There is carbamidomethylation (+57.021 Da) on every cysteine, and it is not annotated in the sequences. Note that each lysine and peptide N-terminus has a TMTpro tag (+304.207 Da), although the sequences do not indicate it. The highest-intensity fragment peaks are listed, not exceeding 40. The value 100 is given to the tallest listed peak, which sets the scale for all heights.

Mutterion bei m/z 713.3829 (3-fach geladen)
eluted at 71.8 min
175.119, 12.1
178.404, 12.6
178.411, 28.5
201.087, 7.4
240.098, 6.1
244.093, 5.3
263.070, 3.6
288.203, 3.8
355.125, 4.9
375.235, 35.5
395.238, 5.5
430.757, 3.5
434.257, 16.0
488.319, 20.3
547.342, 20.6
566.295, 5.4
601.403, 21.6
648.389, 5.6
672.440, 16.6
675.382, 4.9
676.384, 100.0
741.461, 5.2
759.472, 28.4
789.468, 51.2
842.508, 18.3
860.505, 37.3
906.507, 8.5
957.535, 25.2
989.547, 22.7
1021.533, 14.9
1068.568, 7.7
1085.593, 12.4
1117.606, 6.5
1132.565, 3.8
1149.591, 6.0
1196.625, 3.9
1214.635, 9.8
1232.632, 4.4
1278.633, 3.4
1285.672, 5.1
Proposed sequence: EIEIAEQDM(+15.99)SALISLR
Probability: 99%
Mods: oxidation on M9; Error: +0.3 ppm; Share of listed intensity explained: 87%; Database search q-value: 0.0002; From protein: S-adenosylhomocysteine hydrolase-like protein 1 (AHCYL1, O43865); Location: 119-134; Neutral mass: 2137.127 Da; Residues the ladder does not order: none
Peak annotations: y1 (175.119), AE internal (201.087), QD internal (244.093), DM(+15.99) internal (263.070), y2 (288.203), y3 (375.235), b1 (434.257), y4 (488.319), b2 (547.342), y10-H2O++ (566.295), y5 (601.403), a3 (648.389), y6 (672.440), b3 (676.384), y7-H2O (741.461), y7 (759.472), b4 (789.468), y8-CH4SO (842.508), b5 (860.505), y8 (906.507), y9-CH4SO (957.535), b6 (989.547), y9 (1021.533), y10-CH4SO (1085.593), b7 (1117.606), y10-NH3 (1132.565), y10 (1149.591), y11-CH4SO (1214.635), b8 (1232.632), y11 (1278.633), y12-CH4SO (1285.672)

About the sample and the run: The biological material was derived from Homo sapiens. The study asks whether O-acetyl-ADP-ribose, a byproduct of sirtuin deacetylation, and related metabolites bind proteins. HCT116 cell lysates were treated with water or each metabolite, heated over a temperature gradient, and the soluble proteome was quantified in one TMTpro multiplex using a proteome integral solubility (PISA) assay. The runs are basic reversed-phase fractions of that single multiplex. Sample details: strain: HCT116; material: cell lysate; extract: soluble fraction after 48-58 °C heat gradient; multiplexed treatments: water control, O-acetyl-ADP-ribose, ADP-ribose, nicotinamide, NAD, AMP (1 mM each). The sample was digested using trypsin. Tandem mass spectra were obtained on Orbitrap Fusion Lumos by means of HCD fragmentation.